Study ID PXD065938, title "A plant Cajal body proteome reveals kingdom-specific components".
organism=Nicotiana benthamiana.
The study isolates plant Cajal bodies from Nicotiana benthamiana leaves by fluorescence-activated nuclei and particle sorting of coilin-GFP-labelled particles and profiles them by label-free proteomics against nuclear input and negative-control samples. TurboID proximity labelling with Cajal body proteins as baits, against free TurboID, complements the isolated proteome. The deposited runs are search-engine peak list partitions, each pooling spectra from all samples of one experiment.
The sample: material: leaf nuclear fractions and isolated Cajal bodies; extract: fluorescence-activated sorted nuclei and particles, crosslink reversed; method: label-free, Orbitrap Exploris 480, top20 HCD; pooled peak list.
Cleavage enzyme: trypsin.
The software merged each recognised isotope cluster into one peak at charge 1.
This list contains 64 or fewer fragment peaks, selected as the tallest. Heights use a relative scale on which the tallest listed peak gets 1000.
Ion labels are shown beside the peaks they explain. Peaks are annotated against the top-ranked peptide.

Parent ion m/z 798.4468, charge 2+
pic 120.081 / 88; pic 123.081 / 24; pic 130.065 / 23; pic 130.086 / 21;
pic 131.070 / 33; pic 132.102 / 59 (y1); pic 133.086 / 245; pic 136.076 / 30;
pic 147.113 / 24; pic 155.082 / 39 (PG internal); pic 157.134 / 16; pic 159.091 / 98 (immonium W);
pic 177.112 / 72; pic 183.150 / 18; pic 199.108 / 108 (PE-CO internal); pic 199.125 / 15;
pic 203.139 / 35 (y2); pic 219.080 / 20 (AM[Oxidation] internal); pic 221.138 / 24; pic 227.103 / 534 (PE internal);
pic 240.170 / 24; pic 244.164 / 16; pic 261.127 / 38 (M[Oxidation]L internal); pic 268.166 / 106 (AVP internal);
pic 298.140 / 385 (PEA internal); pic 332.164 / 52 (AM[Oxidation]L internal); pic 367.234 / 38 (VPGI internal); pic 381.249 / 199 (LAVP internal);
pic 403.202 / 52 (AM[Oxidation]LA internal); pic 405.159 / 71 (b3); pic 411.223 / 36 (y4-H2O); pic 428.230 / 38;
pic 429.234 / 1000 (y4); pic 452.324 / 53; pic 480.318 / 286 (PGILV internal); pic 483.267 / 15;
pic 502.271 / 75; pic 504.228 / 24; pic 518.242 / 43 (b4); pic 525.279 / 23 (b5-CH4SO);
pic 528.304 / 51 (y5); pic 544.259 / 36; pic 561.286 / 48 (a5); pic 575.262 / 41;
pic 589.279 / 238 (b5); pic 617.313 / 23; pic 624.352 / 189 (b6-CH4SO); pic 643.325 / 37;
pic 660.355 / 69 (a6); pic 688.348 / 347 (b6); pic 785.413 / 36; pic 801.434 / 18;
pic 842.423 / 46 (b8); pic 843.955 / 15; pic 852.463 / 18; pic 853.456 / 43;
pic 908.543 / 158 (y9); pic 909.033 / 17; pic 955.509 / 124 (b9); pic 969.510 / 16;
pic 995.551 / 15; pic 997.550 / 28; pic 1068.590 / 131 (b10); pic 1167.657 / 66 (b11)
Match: WAM[Oxidation]LAVPGILVPEAL
Confidence: 75%
Not ruled out: W[Oxidation]AMLAVPGILVPEAL (prob. 20%)